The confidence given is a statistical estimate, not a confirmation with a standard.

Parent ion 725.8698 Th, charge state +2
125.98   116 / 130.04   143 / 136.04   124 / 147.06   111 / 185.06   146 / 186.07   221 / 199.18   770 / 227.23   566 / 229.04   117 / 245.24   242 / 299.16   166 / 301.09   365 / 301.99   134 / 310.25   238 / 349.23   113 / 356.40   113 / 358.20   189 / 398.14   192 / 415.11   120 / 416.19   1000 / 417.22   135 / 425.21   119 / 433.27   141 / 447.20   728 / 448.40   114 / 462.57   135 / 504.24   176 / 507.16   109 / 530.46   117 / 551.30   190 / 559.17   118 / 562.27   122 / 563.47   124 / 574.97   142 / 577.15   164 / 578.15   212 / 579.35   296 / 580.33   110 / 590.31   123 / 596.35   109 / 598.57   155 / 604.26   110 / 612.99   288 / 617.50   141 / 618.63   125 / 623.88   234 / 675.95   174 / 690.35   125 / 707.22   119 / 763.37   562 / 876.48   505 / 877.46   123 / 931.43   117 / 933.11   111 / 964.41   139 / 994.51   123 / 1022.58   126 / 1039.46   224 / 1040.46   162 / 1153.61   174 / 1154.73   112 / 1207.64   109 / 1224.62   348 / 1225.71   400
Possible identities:
1. LIANYISNHYDK | 99%
Explained intensity: 32%
Bonds covered: 8 of 11
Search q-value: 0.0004
Precursor neutral mass: 1449.725 Da
Fragment matches:
125.98   116 unassigned / 130.04   143 unassigned / 136.04   124 Imm-Y / 147.06   111 y1 / 185.06   146 unassigned / 186.07   221 unassigned / 199.18   770 a2 / 227.23   566 b2 / 229.04   117 unassigned / 245.24   242 unassigned / 299.16   166 unassigned / 301.09   365 unassigned / 301.99   134 unassigned / 310.25   238 unassigned / 349.23   113 unassigned / 356.40   113 unassigned / 358.20   189 unassigned / 398.14   192 unassigned / 415.11   120 unassigned / 416.19   1000 unassigned / 417.22   135 unassigned / 425.21   119 y3 / 433.27   141 unassigned / 447.20   728 unassigned / 448.40   114 unassigned / 462.57   135 unassigned / 504.24   176 unassigned / 507.16   109 unassigned / 530.46   117 unassigned / 551.30   190 unassigned / 559.17   118 unassigned / 562.27   122 y4 / 563.47   124 unassigned / 574.97   142 unassigned / 577.15   164 unassigned / 578.15   212 unassigned / 579.35   296 unassigned / 580.33   110 unassigned / 590.31   123 unassigned / 596.35   109 unassigned / 598.57   155 unassigned / 604.26   110 unassigned / 612.99   288 y10++ / 617.50   141 unassigned / 618.63   125 unassigned / 623.88   234 unassigned / 675.95   174 unassigned / 690.35   125 unassigned / 707.22   119 unassigned / 763.37   562 y6 / 876.48   505 y7 / 877.46   123 y7 isotope / 931.43   117 unassigned / 933.11   111 unassigned / 964.41   139 unassigned / 994.51   123 unassigned / 1022.58   126 unassigned / 1039.46   224 y8 / 1040.46   162 y8 isotope / 1153.61   174 y9 / 1154.73   112 y9 isotope / 1207.64   109 unassigned / 1224.62   348 y10 / 1225.71   400 unassigned

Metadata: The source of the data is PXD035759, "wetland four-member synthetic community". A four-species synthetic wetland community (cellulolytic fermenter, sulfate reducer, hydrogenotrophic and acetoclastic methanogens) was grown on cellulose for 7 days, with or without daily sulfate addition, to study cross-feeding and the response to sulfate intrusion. Cell pellets lysed in SDS/DTT buffer at 60 °C, TCA/acetone precipitation, filter-aided sample preparation with Trypsin/LysC digestion; 2D-LC-MS/MS, label-free, on an Orbitrap instrument. Sample details: organism: Ruminiclostridium cellulolyticum + Desulfovibrio vulgaris + Methanospirillum hungatei + Methanosaeta concilii; strain: H10 + Hildenborough + JF-1 + GP6; material: cells (quad-culture cell pellet); medium: modified VM medium with 10 g/L cellulose. The digest was prepared with trypsin. The mass spectrometer used was LTQ Orbitrap Elite, with HCD as the fragmentation method. MS2 resolution: low (0.5 m/z tolerance).